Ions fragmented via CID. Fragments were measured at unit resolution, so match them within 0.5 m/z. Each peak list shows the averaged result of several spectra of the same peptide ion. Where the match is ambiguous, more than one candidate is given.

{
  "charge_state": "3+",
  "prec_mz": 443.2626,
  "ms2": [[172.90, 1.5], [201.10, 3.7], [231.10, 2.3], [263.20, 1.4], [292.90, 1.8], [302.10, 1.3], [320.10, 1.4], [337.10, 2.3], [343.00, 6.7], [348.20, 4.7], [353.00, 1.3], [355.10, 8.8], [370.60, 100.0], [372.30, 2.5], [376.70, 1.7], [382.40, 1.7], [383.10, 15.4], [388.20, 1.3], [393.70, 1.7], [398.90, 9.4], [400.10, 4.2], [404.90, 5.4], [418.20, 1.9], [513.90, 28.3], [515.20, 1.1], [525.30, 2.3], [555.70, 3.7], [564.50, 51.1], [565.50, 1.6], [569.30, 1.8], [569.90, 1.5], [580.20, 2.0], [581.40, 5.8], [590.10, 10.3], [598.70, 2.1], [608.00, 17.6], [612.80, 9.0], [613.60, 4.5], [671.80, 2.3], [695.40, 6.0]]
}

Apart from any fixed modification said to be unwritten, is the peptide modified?
Modifications to report: none.

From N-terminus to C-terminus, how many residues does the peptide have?
A total of 13 residues.

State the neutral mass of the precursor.
1326.766 Da. Working: subtract the proton mass 1.00728 from the m/z, then multiply by 3.

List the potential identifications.
LSTFALGLHAGLK [high, 99%]

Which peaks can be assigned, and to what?
y5 525.30 | y7 695.40 | y7(2+) 348.20 | y8(2+) 404.90 | y10(2+) 513.90 | y10(3+) 343.00 | y11(2+) 564.50 | y12(2+) 608.00 | b2 201.10

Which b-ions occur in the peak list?
b2.

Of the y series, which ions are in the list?
y5, y7, y8, y10, y11 and y12.

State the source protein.
Uncharacterized Nudix hydrolase P35G2.12 (SPBP35G2.12, Q9P791), residues 189 to 201.